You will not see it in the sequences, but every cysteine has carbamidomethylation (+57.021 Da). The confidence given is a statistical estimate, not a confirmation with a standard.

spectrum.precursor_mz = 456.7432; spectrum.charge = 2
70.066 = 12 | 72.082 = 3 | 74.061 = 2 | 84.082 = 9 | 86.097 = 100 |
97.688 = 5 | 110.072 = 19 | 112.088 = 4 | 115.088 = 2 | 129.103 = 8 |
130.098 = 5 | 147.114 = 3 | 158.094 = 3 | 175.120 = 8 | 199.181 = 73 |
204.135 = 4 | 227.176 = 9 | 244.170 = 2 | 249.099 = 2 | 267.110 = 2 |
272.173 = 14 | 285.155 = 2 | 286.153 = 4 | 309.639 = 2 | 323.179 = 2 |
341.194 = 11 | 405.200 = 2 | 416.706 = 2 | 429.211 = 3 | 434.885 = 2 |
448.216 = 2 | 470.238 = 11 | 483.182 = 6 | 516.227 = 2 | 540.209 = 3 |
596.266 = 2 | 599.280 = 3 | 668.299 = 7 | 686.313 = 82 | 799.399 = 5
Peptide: LISEEHGK
ID confidence: 50%
Other candidates: IISEEHGK 50%
These differ only by I and L, which have the same mass.
Marked peaks under the best match: {"y1+": 147.114, "y2+": 204.135, "y3+": 341.194, "y4+": 470.238, "y5+": 599.280, "y6+": 686.313, "y7+": 799.399, "b2+": 227.176, "y1-H2O+": 129.103, "y6-H2O+": 668.299, "a2+": 199.181, "internal EH-H2O": 249.099, "internal EH": 267.110, "internal SEEH": 483.182, "K-NH3 immonium": 84.082, "L/I immonium": 86.097, "H immonium": 110.072}

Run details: Sample from Enterobacter cloacae. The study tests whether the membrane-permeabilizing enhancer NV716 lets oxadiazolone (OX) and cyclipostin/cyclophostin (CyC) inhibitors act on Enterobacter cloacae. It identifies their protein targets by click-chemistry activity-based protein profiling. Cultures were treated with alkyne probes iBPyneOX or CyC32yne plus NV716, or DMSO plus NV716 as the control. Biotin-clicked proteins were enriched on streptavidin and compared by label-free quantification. The enzyme used for digestion was trypsin. Spectrometer: Q Exactive Plus. These are deconvoluted peaks, so an ion of higher charge, the precursor included, can appear at its 1+ m/z.